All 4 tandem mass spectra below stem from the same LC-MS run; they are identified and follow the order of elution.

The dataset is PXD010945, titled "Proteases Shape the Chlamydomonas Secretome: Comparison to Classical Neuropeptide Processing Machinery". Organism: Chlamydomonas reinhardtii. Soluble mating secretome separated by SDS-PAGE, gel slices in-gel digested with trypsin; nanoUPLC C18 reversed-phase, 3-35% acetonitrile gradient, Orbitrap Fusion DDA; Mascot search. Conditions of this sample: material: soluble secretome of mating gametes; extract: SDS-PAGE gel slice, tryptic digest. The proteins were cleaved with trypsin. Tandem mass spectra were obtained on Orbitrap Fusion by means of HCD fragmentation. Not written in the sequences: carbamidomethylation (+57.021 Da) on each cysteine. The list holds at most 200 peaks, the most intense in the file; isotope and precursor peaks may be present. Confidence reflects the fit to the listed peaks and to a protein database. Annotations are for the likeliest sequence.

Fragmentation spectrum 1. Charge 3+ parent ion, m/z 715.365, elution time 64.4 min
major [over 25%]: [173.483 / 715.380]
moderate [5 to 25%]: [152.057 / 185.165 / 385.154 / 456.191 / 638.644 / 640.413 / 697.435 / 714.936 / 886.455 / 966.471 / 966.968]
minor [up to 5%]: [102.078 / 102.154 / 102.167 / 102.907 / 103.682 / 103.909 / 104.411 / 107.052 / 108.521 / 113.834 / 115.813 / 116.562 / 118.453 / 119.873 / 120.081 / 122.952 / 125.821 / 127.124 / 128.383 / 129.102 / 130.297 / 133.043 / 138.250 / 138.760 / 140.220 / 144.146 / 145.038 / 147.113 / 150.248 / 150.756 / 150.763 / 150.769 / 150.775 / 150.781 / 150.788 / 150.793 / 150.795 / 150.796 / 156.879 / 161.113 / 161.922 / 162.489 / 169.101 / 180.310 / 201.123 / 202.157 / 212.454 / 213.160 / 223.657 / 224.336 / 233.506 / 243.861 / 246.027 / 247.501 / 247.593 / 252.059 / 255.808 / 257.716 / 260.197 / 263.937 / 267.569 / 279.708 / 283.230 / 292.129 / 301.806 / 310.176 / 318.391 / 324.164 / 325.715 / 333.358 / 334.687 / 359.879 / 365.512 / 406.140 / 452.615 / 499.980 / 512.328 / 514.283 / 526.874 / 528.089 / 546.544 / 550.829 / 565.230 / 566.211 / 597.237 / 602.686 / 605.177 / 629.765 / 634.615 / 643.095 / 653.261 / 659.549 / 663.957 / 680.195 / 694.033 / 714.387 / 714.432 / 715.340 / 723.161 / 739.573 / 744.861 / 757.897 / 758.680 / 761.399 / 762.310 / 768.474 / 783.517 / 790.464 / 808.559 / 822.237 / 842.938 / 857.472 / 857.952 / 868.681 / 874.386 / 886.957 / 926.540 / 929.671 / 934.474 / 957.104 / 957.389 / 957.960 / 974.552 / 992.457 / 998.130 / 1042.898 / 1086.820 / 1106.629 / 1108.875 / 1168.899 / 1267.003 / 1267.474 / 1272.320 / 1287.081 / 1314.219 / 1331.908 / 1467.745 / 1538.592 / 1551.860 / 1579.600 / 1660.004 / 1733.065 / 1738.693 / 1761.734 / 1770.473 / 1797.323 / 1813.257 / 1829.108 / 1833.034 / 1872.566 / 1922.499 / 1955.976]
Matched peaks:
mz,ion
640.413,y6
697.435,y7 +G
768.474,y8 +A
926.540,y10 +GT
842.938,y16²⁺
886.455,y17²⁺ +S
966.471,y18²⁺ +C
213.160,b2 +IV
1106.629,y12-CH4SO
934.474,y18-CH4SO²⁺
957.960,y18-NH3²⁺
185.165,a2
694.033,parent-CH4SO³⁺
133.043,imm C(cam)
886.957,y17²⁺ M+1
966.968,y18²⁺ M+1
Proposed peptide: IVCSQEKEPM[Oxidation]GTAGPLALAR
Confidence in the match: 0.90
Modified residues: oxidation on M10; Theoretical neutral mass: 2143.0766 Da; Bonds covered: 7 of 19

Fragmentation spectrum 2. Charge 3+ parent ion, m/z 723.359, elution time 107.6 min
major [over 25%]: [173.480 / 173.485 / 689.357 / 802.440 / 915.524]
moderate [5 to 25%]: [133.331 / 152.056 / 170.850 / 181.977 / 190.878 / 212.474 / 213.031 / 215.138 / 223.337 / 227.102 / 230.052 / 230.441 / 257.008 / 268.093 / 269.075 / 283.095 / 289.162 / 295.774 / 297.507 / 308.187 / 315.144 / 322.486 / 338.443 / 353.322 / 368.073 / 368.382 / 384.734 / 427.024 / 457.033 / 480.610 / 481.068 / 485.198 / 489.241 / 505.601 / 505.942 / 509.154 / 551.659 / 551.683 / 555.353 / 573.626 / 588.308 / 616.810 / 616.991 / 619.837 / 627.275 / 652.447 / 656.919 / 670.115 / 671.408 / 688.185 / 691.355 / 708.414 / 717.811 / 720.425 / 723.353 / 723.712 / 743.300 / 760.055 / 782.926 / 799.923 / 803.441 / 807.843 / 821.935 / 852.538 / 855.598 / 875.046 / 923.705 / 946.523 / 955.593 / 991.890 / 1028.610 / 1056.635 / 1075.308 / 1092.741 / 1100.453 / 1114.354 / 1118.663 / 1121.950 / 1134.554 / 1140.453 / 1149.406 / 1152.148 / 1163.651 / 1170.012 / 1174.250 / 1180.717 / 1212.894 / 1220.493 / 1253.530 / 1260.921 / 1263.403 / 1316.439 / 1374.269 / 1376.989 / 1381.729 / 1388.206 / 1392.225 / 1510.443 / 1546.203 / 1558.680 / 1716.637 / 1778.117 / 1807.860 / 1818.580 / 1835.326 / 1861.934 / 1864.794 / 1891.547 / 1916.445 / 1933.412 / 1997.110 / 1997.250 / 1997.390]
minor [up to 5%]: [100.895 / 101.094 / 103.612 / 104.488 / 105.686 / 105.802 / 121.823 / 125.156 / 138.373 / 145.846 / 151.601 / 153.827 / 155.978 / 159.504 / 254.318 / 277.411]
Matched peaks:
mz,ion
289.162,y2 +NR
489.241,y4 +AE
588.308,y5 +V
689.357,y6 +T
802.440,y7 +L
915.524,y8 +I
1028.610,y9 +I
315.144,b2 +QW
743.300,b6
1140.453,b10
723.353,parent³⁺
803.441,y7 M+1
Proposed peptide: QWSPEDPEGNIILTVAENR
Confidence in the match: 0.99
Modified residues: none; Theoretical neutral mass: 2167.0546 Da; Bonds covered: 9 of 18

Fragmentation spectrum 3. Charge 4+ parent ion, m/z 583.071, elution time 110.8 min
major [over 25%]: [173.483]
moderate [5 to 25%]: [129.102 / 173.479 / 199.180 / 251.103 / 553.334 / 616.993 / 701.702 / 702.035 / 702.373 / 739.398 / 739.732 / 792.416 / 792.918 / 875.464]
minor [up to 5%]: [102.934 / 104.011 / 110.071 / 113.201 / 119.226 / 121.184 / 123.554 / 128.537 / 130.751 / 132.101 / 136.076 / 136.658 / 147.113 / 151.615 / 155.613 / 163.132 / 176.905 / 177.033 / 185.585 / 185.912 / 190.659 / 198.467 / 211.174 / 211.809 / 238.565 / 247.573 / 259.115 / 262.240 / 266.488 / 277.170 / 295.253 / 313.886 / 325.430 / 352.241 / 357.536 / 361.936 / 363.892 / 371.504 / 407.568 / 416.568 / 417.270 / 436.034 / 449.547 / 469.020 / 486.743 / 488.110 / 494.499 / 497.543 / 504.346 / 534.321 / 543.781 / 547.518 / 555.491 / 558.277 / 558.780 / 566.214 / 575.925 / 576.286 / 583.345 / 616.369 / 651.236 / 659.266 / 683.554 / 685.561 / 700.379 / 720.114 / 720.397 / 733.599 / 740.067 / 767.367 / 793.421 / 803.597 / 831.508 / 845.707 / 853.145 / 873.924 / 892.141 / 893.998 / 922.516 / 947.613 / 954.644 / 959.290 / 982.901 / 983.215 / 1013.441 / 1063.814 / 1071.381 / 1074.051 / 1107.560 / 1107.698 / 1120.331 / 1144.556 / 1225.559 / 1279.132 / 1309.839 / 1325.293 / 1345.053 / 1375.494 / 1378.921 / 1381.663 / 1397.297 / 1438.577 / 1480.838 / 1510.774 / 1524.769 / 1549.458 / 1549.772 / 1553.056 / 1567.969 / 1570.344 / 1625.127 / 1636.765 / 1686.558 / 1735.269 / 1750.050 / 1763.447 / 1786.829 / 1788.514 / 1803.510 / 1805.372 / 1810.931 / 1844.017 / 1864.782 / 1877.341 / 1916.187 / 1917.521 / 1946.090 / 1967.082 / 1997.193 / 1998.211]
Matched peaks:
mz,ion
147.113,y1 +K
616.369,y6
875.464,y8 +MQ
792.416,y14²⁺
701.702,y18³⁺
739.398,y19³⁺ +L
129.102,y1-H2O
199.180,a2
110.071,imm H
136.076,imm Y
702.035,y18³⁺ M+1
702.373,y18³⁺ M+2
739.732,y19³⁺ M+1
740.067,y19³⁺ M+2
792.918,y14²⁺ M+1
793.421,y14²⁺ M+2
Proposed peptide: LLDYIKPDFVHIMQAGEIVK
Confidence in the match: 0.90
Modified residues: none; Theoretical neutral mass: 2328.2552 Da; Bonds covered: 6 of 19

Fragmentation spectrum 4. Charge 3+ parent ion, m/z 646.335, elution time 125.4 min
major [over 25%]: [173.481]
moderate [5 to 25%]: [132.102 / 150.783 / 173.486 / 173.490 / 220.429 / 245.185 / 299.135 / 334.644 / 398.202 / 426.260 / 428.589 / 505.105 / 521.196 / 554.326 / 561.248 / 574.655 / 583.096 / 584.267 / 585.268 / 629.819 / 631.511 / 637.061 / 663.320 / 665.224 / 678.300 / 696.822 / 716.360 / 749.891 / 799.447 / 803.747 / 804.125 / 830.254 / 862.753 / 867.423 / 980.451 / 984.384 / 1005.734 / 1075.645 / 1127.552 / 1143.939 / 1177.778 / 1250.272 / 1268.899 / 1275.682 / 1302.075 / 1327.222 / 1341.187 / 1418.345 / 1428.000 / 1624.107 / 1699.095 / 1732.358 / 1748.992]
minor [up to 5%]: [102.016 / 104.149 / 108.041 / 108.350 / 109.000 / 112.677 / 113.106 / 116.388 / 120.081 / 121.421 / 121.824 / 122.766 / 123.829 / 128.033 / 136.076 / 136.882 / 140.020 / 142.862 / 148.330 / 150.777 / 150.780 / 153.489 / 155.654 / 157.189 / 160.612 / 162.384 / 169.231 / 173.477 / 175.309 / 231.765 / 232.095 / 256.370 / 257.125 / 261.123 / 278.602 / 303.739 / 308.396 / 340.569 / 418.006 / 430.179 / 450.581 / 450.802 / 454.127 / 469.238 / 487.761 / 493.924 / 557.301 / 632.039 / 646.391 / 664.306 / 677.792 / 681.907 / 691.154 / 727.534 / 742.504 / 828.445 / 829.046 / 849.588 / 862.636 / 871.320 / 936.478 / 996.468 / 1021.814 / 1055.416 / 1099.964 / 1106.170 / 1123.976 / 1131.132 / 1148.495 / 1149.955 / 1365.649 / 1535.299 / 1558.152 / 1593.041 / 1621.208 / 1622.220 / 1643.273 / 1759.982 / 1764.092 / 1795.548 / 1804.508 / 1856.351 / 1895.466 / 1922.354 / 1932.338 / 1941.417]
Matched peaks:
mz,ion
132.102,y1 +I
245.185,y2 +L
828.445,y8
867.423,b7
996.468,b8 +E
120.081,imm F
136.076,imm Y
Proposed peptide: FYNTVIEELPSNVADLI
Confidence in the match: 0.90
Modified residues: none; Theoretical neutral mass: 1935.9830 Da; Bonds covered: 5 of 16